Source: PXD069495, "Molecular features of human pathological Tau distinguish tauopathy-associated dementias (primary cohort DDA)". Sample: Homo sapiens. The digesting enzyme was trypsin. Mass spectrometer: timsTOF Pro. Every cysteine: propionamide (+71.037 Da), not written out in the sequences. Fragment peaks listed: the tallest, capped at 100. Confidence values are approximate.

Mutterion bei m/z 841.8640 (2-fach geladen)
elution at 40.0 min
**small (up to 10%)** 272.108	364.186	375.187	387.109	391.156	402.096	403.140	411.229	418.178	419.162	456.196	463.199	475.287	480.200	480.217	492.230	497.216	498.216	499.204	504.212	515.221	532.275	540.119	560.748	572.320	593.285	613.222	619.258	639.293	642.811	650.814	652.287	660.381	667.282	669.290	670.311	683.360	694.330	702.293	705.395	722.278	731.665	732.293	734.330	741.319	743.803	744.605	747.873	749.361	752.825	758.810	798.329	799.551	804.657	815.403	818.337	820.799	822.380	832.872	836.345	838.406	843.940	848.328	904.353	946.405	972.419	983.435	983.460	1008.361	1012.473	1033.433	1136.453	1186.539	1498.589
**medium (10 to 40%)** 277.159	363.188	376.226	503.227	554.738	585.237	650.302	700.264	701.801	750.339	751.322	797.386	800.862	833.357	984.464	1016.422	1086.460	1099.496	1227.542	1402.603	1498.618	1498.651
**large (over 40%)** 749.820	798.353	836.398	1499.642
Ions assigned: 363.188 y3 +SEK, 492.230 y4 +E, 650.302 y6 +TG, 749.361 y7 +V, 375.187 y7²⁺, 836.398 y8 +S, 983.460 y9 +F, 1227.542 y11 +ED, 1498.651 y13 +PC, 749.820 y13²⁺, 798.353 y14²⁺ +P, 456.196 b4, 585.237 b5 +E, 700.264 b6 +D, 1033.433 b9 +FSV, 741.319 y13-NH3²⁺, 832.872 precursor-H2O²⁺, 833.357 precursor-NH3²⁺
Top hit: SPPCEDFSVTGESEK
Chance of being right: 0.99
Calculated monoisotopic mass: 1681.7141 Da
Precursor error: -0.4 ppm
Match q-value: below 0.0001
Protein: Microtubule-associated protein 1A (MAP1A, P78559)
Observed mass: 1681.713 Da
Residues whose order the peaks leave open: P3-C4, T10-G11, S13-K15